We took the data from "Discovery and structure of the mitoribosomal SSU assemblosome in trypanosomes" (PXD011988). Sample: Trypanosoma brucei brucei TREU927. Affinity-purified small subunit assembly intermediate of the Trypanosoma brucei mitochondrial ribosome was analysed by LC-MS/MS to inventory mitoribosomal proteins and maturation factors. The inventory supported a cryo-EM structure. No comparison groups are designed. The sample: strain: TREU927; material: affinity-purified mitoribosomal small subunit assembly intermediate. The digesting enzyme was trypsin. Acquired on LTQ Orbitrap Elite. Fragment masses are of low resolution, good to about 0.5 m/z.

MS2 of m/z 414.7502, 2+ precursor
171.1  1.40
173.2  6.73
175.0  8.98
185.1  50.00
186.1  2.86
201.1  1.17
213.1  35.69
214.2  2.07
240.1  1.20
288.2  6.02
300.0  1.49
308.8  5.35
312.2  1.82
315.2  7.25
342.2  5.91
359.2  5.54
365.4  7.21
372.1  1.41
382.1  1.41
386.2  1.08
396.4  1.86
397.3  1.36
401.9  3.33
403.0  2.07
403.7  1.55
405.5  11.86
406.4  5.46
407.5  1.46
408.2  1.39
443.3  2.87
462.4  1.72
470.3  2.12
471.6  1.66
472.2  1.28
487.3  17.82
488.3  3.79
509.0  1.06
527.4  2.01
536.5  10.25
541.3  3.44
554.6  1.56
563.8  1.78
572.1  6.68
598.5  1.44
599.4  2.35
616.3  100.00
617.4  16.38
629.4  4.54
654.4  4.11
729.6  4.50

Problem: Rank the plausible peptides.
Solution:
1. VIEQALR: 99%

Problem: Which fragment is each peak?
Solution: [(175.0, "y_1"), (185.1, "a_2"), (213.1, "b_2"), (288.2, "y_2"), (308.8, "y_5^2"), (359.2, "y_3"), (365.4, "y_6^2"), (405.5, "p-H2O^2"), (487.3, "y_4"), (488.3, "y_4 iso1"), (541.3, "b_5"), (599.4, "y_5-NH3"), (616.3, "y_5"), (617.4, "y_5 iso1"), (654.4, "b_6"), (729.6, "y_6")]

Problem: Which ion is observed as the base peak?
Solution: m/z 616.3 is labelled y_5, which refers to the last 5 residues (EQALR), charge 1+.

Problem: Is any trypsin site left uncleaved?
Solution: No missed sites.